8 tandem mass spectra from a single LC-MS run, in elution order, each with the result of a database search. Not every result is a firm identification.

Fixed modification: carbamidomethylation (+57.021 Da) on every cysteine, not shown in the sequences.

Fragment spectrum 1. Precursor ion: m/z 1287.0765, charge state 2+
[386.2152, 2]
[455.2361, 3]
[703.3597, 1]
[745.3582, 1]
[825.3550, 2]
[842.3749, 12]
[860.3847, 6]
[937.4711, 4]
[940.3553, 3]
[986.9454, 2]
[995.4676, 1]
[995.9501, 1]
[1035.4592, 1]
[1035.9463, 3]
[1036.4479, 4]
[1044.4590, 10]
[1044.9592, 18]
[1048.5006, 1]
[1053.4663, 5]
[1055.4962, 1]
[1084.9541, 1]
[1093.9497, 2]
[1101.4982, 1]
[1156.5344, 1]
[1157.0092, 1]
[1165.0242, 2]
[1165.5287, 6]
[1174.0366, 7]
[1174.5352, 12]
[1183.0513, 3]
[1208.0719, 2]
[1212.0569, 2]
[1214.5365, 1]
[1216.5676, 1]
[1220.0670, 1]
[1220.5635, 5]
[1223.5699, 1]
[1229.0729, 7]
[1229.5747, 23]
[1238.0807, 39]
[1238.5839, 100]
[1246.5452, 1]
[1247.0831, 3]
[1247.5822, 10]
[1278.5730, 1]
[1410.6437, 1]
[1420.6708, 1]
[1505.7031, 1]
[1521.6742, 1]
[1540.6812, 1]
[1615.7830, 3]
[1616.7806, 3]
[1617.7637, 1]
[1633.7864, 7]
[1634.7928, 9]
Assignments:
mz,ion
1238.5839,precursor-H3PO4²⁺ isotope
1238.0807,precursor-H3PO4²⁺
1044.9592,b19-H3PO4²⁺ isotope
842.3749,b8-H3PO4
1044.4590,b19-H3PO4²⁺
1634.7928,y14 isotope
1633.7864,y14
937.4711,y8
1036.4479,b18²⁺ isotope
1616.7806,y14-NH3
940.3553,b8
455.2361,b4-H3PO4
1615.7830,y14-H2O
1035.9463,b18²⁺
1165.0242,b21-H3PO4²⁺
986.9454,b18-H3PO4²⁺
386.2152,b3
1055.4962,b10-H3PO4
1278.5730,precursor-NH3²⁺
1420.6708,y12
1048.5006,y9-H2O
703.3597,y6
1084.9541,b19-NH3²⁺
Interpretation: RTQS(+79.97)SGQDGRPQEEPHAEDLQK
Confidence: possible
Not ruled out: RTQSS(+79.97)GQDGRPQEEPHAEDLQK (unlikely)
Too few site-determining ions to place the modification firmly.
Protein match: Phosphatidylinositol 4-phosphate 5-kinase type-1 gamma (Pip5k1c, O70161); Protein's organism: Mus musculus

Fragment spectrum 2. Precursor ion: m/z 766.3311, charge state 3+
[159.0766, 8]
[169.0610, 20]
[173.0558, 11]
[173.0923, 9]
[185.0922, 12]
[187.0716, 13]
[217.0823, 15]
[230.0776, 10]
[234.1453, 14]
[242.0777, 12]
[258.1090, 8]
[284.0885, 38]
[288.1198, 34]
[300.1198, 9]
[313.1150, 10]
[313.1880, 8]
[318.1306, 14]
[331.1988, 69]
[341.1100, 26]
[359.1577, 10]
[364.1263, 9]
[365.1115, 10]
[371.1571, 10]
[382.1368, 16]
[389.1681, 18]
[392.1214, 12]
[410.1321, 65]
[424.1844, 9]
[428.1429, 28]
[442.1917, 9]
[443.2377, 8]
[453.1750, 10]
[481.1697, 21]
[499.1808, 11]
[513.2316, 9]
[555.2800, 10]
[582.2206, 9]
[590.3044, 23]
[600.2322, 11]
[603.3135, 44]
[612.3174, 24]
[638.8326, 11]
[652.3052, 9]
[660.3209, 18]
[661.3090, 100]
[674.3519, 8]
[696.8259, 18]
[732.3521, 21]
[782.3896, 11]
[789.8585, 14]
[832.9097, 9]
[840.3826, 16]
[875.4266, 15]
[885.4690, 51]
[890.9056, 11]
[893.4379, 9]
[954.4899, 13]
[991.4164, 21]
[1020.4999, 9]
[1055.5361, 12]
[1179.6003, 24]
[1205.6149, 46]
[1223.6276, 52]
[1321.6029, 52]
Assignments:
mz,ion
661.3090,y12²⁺
331.1988,y3
1223.6276,y12-H3PO4
1321.6029,y12
885.4690,y8
284.0885,b3-H2O
288.1198,internal TDA
428.1429,b5-H2O
341.1100,b4-H2O
612.3174,y12-H3PO4²⁺
169.0610,b2-H2O
660.3209,y6
389.1681,internal ATTD
696.8259,y13²⁺
840.3826,y16²⁺
217.0823,internal TD
318.1306,internal TTD
789.8585,y15²⁺
234.1453,y2
187.0716,b2
954.4899,y9-H3PO4
1055.5361,y10-H3PO4
185.0922,internal PS
600.2322,b7-H2O
173.0558,internal GD
890.9056,y17²⁺
499.1808,b6-H2O
359.1577,internal TDAA
555.2800,internal PKAEE
230.0776,internal GDG
173.0923,internal AT
652.3052,y12-H2O²⁺
300.1198,internal TTD-H2O
313.1880,y3-H2O
258.1090,internal DAA
443.2377,y8²⁺
159.0766,a2
Interpretation: EGDGSATTDAAPATS(+79.97)PKAEEPSK
Confidence: probable
Formula: C90H146N25O43P; Calculated monoisotopic mass: 2295.9744 Da; Matched intensity: 64%; Cleavages seen: 10 of 22; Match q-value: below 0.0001; Protein match: Neuromodulin (Gap43, P06837); Protein's organism: Mus musculus; Order not fixed by the main ion series: E1-G2, D3-A6, D9-A10, P12-S15, P16-K17, A18-E20, S22-K23

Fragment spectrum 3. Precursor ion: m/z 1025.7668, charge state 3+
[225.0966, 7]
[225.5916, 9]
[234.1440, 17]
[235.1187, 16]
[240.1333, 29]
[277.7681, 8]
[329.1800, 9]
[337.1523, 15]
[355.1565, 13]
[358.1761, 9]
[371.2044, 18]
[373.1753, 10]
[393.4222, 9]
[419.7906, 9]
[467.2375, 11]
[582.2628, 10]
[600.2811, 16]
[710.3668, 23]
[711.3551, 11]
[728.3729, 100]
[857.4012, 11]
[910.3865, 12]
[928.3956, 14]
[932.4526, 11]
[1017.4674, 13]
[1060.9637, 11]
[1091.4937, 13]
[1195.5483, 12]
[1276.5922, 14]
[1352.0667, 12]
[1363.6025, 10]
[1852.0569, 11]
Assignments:
mz,ion
728.3729,y6
240.1333,b2-H2O
710.3668,y6-H2O
371.2044,y3
234.1440,y2
235.1187,internal PH
355.1565,b3-H2O
1352.0667,y24²⁺
857.4012,y7
1060.9637,b20-H3PO4²⁺
711.3551,y6-NH3
373.1753,b3
358.1761,internal PPY
225.0966,internal HS
Interpretation: EKDTDSTGSPDRDGMQPS(+79.97)PHEPPYHSK
Confidence: possible
Not ruled out: EKDTDSTGS(+79.97)PDRDGMQPSPHEPPYHSK (unlikely)
Too few site-determining ions to place the modification firmly.

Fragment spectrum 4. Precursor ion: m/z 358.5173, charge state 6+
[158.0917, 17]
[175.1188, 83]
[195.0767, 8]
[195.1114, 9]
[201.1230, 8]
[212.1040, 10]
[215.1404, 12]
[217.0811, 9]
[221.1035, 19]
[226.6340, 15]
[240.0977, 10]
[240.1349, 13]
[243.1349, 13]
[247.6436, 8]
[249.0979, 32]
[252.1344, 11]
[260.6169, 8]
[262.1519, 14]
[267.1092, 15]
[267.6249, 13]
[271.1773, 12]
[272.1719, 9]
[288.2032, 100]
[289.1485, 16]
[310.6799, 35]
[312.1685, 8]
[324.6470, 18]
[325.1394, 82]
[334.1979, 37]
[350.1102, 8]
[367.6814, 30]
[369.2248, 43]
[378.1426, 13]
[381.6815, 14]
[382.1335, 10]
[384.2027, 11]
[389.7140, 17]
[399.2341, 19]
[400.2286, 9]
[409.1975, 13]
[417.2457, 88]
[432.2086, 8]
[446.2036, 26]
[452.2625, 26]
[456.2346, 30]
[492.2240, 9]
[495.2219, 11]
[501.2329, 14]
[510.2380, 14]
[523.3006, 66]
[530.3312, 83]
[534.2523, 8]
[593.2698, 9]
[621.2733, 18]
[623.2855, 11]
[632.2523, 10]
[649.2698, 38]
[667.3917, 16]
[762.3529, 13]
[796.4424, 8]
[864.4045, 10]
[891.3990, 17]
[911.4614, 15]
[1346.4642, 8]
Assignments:
mz,ion
288.2032,y2
417.2457,y3
175.1188,y1
530.3312,y4
334.1979,y5²⁺
456.2346,y7²⁺
399.2341,y3-H2O
158.0917,y1-NH3
389.7140,y6-H2O²⁺
667.3917,y5
911.4614,y7
501.2329,internal EQKD
409.1975,internal HRD
271.1773,y2-NH3
495.2219,internal DEHL
796.4424,y6
Interpretation: AQEHRDLEQKDEHLELR
Confidence: probable
Formula: C89H144N30O32; Calculated monoisotopic mass: 2145.0563 Da; Matched intensity: 41%; Cleavages seen: 7 of 16; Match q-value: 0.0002; Protein match: Microtubule-associated protein 1A (Map1a, Q9QYR6); Protein's organism: Mus musculus; Order not fixed by the main ion series: A1-K10

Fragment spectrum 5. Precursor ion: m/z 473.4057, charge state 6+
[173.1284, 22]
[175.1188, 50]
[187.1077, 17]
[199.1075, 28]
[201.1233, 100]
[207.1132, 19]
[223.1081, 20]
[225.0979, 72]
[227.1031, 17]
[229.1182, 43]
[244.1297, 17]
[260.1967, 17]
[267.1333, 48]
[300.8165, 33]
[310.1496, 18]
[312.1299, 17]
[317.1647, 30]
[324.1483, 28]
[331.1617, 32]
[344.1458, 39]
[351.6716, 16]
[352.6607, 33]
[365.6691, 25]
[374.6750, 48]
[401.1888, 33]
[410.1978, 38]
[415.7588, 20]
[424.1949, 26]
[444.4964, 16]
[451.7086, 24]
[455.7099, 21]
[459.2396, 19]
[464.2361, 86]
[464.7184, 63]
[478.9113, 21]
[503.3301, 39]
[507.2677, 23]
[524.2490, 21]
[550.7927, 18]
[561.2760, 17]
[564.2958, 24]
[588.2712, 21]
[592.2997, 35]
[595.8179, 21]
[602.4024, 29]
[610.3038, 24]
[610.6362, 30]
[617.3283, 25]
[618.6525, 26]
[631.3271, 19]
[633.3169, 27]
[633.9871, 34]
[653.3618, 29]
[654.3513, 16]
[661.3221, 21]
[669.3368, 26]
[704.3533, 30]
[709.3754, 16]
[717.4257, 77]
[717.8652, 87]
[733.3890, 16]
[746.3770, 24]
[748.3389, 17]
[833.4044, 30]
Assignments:
mz,ion
717.8652,y12²⁺
225.0979,b2
464.7184,b9-H2O²⁺
374.6750,b7²⁺
324.1483,b6²⁺
669.3368,y11²⁺
365.6691,b7-H2O²⁺
507.2677,internal LHQQ
478.9113,y12³⁺
260.1967,y2
312.1299,b3
748.3389,b7
Interpretation: SHSPTHTPTPETKPPTEDELHQQIK
Confidence: probable
Formula: C122H191N35O43; Calculated monoisotopic mass: 2834.3835 Da; Matched intensity: 22%; Cleavages seen: 7 of 24; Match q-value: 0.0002; Protein match: Regulator of G-protein signaling 7 (Rgs7, O54829); Protein's organism: Mus musculus; Order not fixed by the main ion series: S1-H2, P4-H6, P8-K13, P15-Q23, I24-K25

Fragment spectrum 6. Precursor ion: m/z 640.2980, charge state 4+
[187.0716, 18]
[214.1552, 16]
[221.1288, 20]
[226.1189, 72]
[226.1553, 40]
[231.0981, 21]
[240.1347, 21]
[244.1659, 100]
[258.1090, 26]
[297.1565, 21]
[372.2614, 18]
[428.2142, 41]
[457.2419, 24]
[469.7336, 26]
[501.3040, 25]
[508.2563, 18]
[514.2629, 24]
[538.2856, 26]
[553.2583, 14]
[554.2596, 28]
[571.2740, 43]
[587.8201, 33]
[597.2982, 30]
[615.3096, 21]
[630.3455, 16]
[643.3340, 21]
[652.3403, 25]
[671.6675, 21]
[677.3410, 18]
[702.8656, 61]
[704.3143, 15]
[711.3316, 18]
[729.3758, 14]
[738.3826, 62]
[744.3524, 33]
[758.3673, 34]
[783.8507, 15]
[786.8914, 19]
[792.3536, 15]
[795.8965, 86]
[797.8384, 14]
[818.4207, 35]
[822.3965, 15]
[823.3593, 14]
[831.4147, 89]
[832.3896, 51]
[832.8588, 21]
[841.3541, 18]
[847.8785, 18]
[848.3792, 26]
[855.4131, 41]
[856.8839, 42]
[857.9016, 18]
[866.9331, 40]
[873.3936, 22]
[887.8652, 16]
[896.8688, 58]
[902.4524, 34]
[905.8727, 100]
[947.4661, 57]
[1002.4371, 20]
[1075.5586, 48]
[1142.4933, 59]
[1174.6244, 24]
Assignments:
mz,ion
855.4131,y8
428.2142,y8²⁺
758.3673,y7
469.7336,y9-H2O²⁺
786.8914,y15²⁺
214.1552,a2
Interpretation: QLTFT(+79.97)AEDSGKESKTPPAEGQEK
Confidence: unlikely
Not ruled out: QLT(+79.97)FTAEDSGKESKTPPAEGQEK (unlikely); QLTFTAEDSGKESKT(+79.97)PPAEGQEK (unlikely)
Too few site-determining ions to place the modification firmly.

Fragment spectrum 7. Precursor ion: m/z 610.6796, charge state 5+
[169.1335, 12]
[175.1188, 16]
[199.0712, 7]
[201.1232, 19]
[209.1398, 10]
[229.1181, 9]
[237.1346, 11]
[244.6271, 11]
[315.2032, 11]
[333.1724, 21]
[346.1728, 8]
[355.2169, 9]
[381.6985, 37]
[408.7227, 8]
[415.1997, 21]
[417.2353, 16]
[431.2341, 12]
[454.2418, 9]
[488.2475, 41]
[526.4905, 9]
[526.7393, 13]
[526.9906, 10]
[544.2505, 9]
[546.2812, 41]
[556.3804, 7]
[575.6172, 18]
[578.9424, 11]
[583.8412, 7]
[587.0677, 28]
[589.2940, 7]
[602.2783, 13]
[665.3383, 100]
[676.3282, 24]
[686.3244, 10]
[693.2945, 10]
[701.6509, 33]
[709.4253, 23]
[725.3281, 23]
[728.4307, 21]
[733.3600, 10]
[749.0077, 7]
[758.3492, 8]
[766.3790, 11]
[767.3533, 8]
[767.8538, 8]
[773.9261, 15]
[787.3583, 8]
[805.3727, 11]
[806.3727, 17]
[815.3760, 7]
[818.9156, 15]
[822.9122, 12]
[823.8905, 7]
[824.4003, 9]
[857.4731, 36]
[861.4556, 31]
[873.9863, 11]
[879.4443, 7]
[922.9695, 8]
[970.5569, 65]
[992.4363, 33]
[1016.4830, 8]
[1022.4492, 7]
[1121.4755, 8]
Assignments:
mz,ion
488.2475,y4
701.6509,b20³⁺
676.3282,y6
725.3281,b21³⁺
175.1188,y1
244.6271,y4²⁺
805.3727,y7
237.1346,b2
209.1398,a2
346.1728,b6²⁺
787.3583,y7-H2O
749.0077,b22³⁺
589.2940,y5
Interpretation: HVMSVHASGDASHTARDEVDAAESTPTDR
Confidence: probable
Formula: C122H193N41O49S; Calculated monoisotopic mass: 3048.3592 Da; Matched intensity: 20%; Cleavages seen: 9 of 28; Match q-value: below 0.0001; Protein match: Band 4.1-like protein 3 (Epb41l3, Q9WV92); Protein's organism: Mus musculus; Order not fixed by the main ion series: H1-V2, M3-H6, A7-D20, P26-D28
Looks chimeric with: ARPEPNPVIEGDLKPAK (3+), giving y3 315.2032, b4 454.2418, y5 556.3804, b6 665.3383, y7 728.4307, y8 857.4731, b8 861.4556, y9 970.5569

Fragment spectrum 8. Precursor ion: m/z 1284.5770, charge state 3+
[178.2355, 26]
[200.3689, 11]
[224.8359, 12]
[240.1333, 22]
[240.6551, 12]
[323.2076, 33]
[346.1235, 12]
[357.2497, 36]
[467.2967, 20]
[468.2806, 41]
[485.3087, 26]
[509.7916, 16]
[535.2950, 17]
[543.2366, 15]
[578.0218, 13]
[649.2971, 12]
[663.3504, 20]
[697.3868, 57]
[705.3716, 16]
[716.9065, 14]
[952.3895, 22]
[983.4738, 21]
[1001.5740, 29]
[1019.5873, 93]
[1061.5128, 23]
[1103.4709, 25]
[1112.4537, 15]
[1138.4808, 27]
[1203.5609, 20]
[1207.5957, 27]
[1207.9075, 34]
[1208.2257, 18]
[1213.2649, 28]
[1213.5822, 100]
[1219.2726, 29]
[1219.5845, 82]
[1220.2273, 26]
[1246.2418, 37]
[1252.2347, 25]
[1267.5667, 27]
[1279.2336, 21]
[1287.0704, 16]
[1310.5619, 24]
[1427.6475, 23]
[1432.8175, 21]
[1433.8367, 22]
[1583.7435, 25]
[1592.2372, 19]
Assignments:
mz,ion
1019.5873,y9
697.3868,y6
468.2806,y4-NH3
357.2497,y3
323.2076,internal KPP
1001.5740,y9-H2O
1207.5957,y21-H3PO4²⁺
485.3087,y4
1432.8175,y13
467.2967,y4-H2O
543.2366,b5-H3PO4
716.9065,y13²⁺
346.1235,b3
Interpretation: ESEKS(+79.97)LENETLNKEEDCHS(+79.97)PTSKPPKPDQPLK
Confidence: possible
Not ruled out: ESEKSLENET(+79.97)LNKEEDCHS(+79.97)PTSKPPKPDQPLK (unlikely); ES(+79.97)EKSLENETLNKEEDCHS(+79.97)PTSKPPKPDQPLK (unlikely)
Too few site-determining ions to place the modification firmly.
Protein match: Eukaryotic translation initiation factor 4B (Eif4b, Q8BGD9); Protein's organism: Mus musculus

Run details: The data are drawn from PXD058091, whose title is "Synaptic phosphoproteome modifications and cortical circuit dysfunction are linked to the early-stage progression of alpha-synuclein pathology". Organism(s): Mus musculus. Conditions of this sample: strain: C57; material: sensorimotor cortex homogenate; treatment: alpha-synuclein preformed fibrils; time: 3 months post-injection; extract: phosphopeptide enrichment (PolyMAC). Enzymatic digestion was performed using trypsin. Fragmentation was carried out by HCD, with Orbitrap Fusion Lumos as the instrument.